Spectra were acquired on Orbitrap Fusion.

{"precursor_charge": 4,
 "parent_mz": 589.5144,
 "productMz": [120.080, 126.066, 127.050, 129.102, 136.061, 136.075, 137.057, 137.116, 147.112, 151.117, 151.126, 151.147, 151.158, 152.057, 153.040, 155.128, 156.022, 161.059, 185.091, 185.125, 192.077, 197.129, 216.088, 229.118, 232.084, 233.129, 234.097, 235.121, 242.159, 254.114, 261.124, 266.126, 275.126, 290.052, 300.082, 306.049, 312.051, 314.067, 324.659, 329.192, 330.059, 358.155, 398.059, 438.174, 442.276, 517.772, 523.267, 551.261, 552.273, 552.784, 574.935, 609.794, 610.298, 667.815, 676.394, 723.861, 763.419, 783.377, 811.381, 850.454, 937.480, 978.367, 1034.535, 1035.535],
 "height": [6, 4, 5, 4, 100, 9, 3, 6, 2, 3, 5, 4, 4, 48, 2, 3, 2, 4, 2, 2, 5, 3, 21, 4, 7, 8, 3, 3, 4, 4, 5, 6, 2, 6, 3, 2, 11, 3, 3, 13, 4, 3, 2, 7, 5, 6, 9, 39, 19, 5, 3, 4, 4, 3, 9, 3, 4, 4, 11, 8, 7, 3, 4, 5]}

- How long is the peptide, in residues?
  Residues: 21.

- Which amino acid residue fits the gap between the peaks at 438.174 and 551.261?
  Taking the difference yields 113.087, in agreement with leucine or isoleucine (L/I), residue mass 113.084.

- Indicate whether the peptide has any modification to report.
  Yes, this peptide carries phosphorylation on S11 and a heavy SILAC label on K21.

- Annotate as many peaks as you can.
  155.13: y1 +K[+8.0142]
242.16: y2 +S
329.19: y3 +S
442.28: y4 +L
676.39: y6 +PH
763.42: y7 +S
850.45: y8 +S
937.48: y9 +S
1034.54: y10 +P
517.77: y10++
266.13: b2 +HQ
438.17: b4 +DG
551.26: b5 +L
324.66: b6++ +P
811.38: b7 +Y
137.12: y1-H2O
609.79: y12-H3PO4++
723.86: y14-H3PO4++
523.27: a5
783.38: a7
398.06: internal DDS[+79.9663]
136.08: immonium Y
552.27: b5 isotope
610.30: y12-H3PO4++ isotope
1035.54: y10 isotope

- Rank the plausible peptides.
  1. HQDGLPYIDDS[+79.9663]PSSSPHLSSK[+8.0142] | 0.99

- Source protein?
  Breakpoint cluster region protein (BCR, P11274), residues 449 to 469.

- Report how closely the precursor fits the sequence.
  theoretical_mz=589.5150; error=-0.9 ppm.

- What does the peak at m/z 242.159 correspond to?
  The signal at m/z 242.159 is annotated y2: the last 2 residues (SK), charge 1+.

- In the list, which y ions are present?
  y1, y2, y3, y4, y6, y7, y8, y9 and y10.